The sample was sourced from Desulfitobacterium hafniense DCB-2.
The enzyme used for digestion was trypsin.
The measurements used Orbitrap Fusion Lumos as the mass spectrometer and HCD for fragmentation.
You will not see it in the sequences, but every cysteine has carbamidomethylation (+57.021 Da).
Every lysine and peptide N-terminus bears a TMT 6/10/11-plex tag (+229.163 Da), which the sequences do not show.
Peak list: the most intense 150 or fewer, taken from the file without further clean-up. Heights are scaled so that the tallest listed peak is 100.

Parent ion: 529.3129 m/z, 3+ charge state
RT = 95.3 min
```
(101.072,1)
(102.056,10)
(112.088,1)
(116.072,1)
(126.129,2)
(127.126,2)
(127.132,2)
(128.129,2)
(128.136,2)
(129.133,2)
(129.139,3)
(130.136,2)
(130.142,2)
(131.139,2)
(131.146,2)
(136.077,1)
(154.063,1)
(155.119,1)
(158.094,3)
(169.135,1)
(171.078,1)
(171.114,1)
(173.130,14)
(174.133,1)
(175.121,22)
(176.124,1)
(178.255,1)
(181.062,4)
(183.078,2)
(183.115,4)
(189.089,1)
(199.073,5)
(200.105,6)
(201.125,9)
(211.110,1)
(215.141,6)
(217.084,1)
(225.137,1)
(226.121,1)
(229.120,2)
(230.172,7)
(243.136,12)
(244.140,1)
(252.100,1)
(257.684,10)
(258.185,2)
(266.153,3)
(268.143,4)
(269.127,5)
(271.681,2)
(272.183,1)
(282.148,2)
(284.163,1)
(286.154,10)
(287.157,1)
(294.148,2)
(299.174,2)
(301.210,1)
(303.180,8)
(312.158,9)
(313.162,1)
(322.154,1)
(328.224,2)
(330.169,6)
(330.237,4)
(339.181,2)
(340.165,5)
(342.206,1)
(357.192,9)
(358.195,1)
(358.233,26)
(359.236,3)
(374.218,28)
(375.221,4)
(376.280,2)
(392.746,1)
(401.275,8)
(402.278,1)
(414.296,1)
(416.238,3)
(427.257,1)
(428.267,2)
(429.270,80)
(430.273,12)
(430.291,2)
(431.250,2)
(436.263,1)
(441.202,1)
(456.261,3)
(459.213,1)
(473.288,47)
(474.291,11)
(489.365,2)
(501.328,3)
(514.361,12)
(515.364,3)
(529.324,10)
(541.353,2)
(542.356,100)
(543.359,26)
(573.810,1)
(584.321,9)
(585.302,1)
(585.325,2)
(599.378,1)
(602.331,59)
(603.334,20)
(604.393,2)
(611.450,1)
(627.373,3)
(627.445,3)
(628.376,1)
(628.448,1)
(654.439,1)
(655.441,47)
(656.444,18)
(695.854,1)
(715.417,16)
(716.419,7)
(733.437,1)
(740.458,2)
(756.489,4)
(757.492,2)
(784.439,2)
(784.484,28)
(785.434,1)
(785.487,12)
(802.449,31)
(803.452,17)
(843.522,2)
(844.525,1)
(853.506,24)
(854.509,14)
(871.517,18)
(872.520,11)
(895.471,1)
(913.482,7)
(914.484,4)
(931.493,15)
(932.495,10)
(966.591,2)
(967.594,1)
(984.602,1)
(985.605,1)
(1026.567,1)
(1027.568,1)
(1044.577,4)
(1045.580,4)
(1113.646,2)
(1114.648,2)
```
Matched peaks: y1 +R at 175.121; y2 +Q at 303.180; y3 +A at 374.218; y4 +V at 473.288; y5 +E at 602.331; y6 +L at 715.417; y7 +S at 802.449; y8 +E at 931.493; y9 +L at 1044.577; b1 +Q at 358.233; b2 +A at 429.270; b3 +I at 542.356; b4 +L at 655.441; b5 +E at 784.484; b6 +S at 871.517; b7 +L at 984.602; b8 +E at 1113.646; y1-NH3 at 158.094; y2-NH3 at 286.154; y3-NH3 at 357.192; y4-NH3 at 456.261; y5-H2O at 584.321; y5-NH3 at 585.302; y7-H2O at 784.439; y8-H2O at 913.482; y9-H2O at 1026.567; b6-H2O at 853.506; b7-H2O at 966.591; a1 at 330.237; a2 at 401.275; a3 at 514.361; a4 at 627.445; a5 at 756.489; a6 at 843.522; internal-VA at 171.114; internal-SL-CO at 173.130; internal-SL-H2O at 183.115; internal-ES-CO at 189.089; internal-ES-H2O at 199.073; internal-AQ at 200.105; internal-SL at 201.125; internal-EV-H2O at 211.110; internal-LE-CO at 215.141; internal-ES at 217.084; internal-EV at 229.120; internal-LE at 243.136; internal-VAQ at 299.174; internal-LES-H2O at 312.158; internal-LES at 330.169; internal-LEV at 342.206; internal-AILE at 427.257; internal-ESLE at 459.213; immonium Q at 101.072; immonium E at 102.056; immonium R-NH3 at 112.088; cleaved tag at 230.172; reporter at 126.129; reporter at 127.126; reporter at 127.132; reporter at 128.129; reporter at 128.136; reporter at 129.133; reporter at 129.139; reporter at 130.136; reporter at 130.142; reporter at 131.139; reporter at 131.146; internal-SL-CO iso1 at 174.133; y1 iso1 at 176.124; internal-LE iso1 at 244.140; y2-NH3 iso1 at 287.157; internal-LES-H2O iso1 at 313.162; y3-NH3 iso1 at 358.195; b1 iso1 at 359.236; y3 iso1 at 375.221; a2 iso1 at 402.278; b2 iso1 at 430.273; y4 iso1 at 474.291; a3 iso1 at 515.364; b3 iso1 at 543.359; y5-H2O iso1 at 585.325; y5 iso1 at 603.334; a4 iso1 at 628.448; b4 iso1 at 656.444; y6 iso1 at 716.419; a5 iso1 at 757.492; b5 iso1 at 785.487; y7 iso1 at 803.452; a6 iso1 at 844.525; b6-H2O iso1 at 854.509; b6 iso1 at 872.520; y8-H2O iso1 at 914.484; y8 iso1 at 932.495; b7-H2O iso1 at 967.594; b7 iso1 at 985.605; y9-H2O iso1 at 1027.568; y9 iso1 at 1045.580; b8 iso1 at 1114.648
Candidates:
- QAILESLEVAQR (high, 99%)
Error: +8.2 ppm; Share of listed intensity explained: 90%; Cleavages seen: 11 of 11; Organism: Desulfitobacterium hafniense